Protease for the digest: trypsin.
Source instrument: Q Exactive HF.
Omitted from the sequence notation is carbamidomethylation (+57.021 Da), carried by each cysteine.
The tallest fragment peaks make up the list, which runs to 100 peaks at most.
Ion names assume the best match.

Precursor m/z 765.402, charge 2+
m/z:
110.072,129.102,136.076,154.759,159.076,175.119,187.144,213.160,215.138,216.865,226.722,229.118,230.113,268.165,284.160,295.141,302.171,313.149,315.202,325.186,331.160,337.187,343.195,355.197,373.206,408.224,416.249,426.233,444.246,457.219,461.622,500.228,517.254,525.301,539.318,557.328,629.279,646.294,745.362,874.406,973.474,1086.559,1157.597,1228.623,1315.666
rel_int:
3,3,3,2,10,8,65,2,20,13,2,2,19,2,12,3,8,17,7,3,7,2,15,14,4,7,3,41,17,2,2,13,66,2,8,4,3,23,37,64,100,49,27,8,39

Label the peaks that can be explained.
y1 = 175.119, y5 = 517.254, y6 = 646.294, y7 = 745.362, y8 = 874.406, y9 = 973.474, y10 = 1086.559, y11 = 1157.597, y12 = 1228.623, y13 = 1315.666, b2 = 215.138, b3 = 302.171, b4 = 373.206, b5 = 444.246, b6 = 557.328, y5-NH3 = 500.228, b3-H2O = 284.160, b4-H2O = 355.197, b5-H2O = 426.233, b6-H2O = 539.318, a2 = 187.144, a5 = 416.249, internal SA = 159.076, internal IV = 213.160, internal VE = 229.118, internal SAA = 230.113, internal ISAA = 343.195

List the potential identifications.
TISAAIVEVEPGGMR
Confidence in the match: 99%

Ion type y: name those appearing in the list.
y1, y5, y6, y7, y8, y9, y10, y11, y12 and y13.

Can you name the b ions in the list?
b2, b3, b4, b5 and b6.